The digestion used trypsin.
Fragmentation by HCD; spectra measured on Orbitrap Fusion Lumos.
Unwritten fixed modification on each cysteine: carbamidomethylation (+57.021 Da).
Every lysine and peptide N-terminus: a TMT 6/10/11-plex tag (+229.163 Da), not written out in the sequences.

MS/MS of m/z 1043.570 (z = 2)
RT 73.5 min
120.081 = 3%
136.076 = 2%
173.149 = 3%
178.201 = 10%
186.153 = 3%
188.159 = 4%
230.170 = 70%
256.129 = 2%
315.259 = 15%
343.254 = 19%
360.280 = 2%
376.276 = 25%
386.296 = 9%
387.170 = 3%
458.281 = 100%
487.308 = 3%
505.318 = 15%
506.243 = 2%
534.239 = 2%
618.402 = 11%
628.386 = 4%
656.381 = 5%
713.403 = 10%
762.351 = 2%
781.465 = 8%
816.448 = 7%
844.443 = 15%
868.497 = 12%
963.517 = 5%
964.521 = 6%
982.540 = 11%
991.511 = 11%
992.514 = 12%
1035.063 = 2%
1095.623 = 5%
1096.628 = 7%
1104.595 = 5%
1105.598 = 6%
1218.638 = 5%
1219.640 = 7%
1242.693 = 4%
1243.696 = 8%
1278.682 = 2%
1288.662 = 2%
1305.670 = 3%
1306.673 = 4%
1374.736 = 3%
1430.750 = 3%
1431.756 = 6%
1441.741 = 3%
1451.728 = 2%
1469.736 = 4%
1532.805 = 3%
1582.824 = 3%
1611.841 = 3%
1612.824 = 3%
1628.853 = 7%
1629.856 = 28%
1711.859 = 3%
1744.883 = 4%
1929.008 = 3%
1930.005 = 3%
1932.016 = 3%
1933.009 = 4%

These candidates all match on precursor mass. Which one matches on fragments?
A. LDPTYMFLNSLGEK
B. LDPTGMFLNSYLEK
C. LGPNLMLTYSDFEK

Candidate B, LDPTGMFLNSYLEK. The number of matched b and y ions is 7 for A, 19 for B and 3 for C.

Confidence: 0.99
Explained peaks:
376.276,y1 +K
505.318,y2 +E
618.402,y3 +L
781.465,y4 +Y
868.497,y5 +S
982.540,y6 +N
1095.623,y7 +L
1242.693,y8 +F
1430.750,y10 +GM
1628.853,y12 +PT
343.254,b1 +L
458.281,b2 +D
656.381,b4 +PT
713.403,b5 +G
844.443,b6 +M
991.511,b7 +F
1104.595,b8 +L
1218.638,b9 +N
1305.670,b10 +S
487.308,y2-H2O
964.521,y6-H2O
1611.841,y12-NH3
315.259,a1
628.386,a4
816.448,a6
963.517,a7
1035.063,precursor-NH3²⁺
256.129,int(PTG)
387.170,int(PTGM)
506.243,int(MFLN)
534.239,int(PTGMF)
120.081,Imm-F
136.076,Imm-Y
230.170,whole tag
992.514,b7+i
1105.598,b8+i
1219.640,b9+i
1306.673,b10+i